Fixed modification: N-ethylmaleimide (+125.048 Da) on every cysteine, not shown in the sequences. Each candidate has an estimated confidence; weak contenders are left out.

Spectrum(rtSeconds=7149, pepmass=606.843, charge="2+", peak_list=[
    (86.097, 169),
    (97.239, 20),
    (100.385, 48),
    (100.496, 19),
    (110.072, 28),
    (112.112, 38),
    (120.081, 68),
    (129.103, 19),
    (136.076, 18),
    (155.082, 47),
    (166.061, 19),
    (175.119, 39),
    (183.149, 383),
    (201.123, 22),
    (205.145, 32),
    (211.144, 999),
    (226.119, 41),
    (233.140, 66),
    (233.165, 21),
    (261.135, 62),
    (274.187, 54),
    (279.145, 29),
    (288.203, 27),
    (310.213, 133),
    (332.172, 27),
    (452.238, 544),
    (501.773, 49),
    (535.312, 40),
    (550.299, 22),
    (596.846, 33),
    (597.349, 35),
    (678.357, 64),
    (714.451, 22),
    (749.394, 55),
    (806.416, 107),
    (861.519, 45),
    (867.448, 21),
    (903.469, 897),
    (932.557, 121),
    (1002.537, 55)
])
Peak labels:
L/I immonium	86.097
F immonium	120.081
int PG	155.082
y(1)	175.119
a(2)	183.149
b(2)	211.144
int PGA	226.119
y(2)	274.187
b(3)	310.213
y(9)^2+	452.238
y(10)^2+	501.773
y(4)	550.299
y(6)	678.357
y(7)	749.394
y(8)	806.416
y(9)	903.469
y(10)	1002.537
Suggested sequence: [Delta:H(2)C(2)]-ALVPGAGAFEVR (fairly confident, 85%)
Theoretical neutral mass: 1211.6663 Da | Cleavages seen: 8 of 11 | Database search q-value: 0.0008 | Protein's organism: Drosophila melanogaster | Order taken from the database: A1-L2, G7-A8, F9-E10

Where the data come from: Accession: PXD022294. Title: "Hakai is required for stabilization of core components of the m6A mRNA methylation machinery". Species: Drosophila melanogaster. Sample details: strain: S2R+; material: cells; silac mix: Hakai knockdown (heavy) vs lacZ control knockdown (light), forward. Peptides were generated by digestion with trypsin. Instrument: Q Exactive Plus, HCD.